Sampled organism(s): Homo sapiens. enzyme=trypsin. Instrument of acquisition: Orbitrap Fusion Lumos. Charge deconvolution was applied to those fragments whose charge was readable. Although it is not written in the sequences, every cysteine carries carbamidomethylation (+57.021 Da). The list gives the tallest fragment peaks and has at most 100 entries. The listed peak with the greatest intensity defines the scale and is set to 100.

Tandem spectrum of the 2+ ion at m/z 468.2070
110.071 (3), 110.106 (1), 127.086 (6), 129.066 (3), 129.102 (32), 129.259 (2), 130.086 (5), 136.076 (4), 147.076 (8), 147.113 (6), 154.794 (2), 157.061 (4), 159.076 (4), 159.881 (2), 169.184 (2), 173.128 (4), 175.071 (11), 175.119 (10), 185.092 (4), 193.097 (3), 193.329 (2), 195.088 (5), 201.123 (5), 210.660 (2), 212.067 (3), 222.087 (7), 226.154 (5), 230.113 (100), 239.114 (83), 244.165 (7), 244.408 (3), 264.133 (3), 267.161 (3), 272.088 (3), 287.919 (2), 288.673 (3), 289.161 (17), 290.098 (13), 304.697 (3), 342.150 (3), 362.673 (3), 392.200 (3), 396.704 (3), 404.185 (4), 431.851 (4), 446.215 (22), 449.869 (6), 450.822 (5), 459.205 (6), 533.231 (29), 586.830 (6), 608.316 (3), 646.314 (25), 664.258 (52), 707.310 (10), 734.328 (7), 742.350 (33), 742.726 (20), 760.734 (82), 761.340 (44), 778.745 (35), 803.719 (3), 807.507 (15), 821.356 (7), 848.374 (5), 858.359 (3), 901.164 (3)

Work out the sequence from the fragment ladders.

A precursor at m/z 468.2070 with charge 2+ means a neutral mass of 934.399 Da.

y series, C-terminal residue first, counted from water plus a proton (19.018):
y1 175.119: +156.101 = R
y2 289.161: +114.042 = N
y3 404.185: +115.024 = D
y4 533.231: +129.046 = E
y5 646.314: +113.083 = L/I
y6 761.340: +115.026 = D
y7 848.374: +87.034 = S
Intact peptide (MH+) less the final y ion: 87.03 = S

b series from the N-terminal end, starting value H+ (1.007):
b2 175.071: +174.064 = possibly S + S
b3 290.098: +115.027 = D

matched_peptide = SSDLEDNR; calculated_mass = 934.399 Da. Telling L from I takes more than these masses.

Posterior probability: 99%
Labelled peaks: 147.08: a2, 157.06: b2-H2O, 175.07: b2, 175.12: y1, 272.09: b3-H2O, 289.16: y2, 290.10: b3, 404.19: y3, 459.21: precursor-H2O(2+), 533.23: y4, 646.31: y5, 761.34: y6, 848.37: y7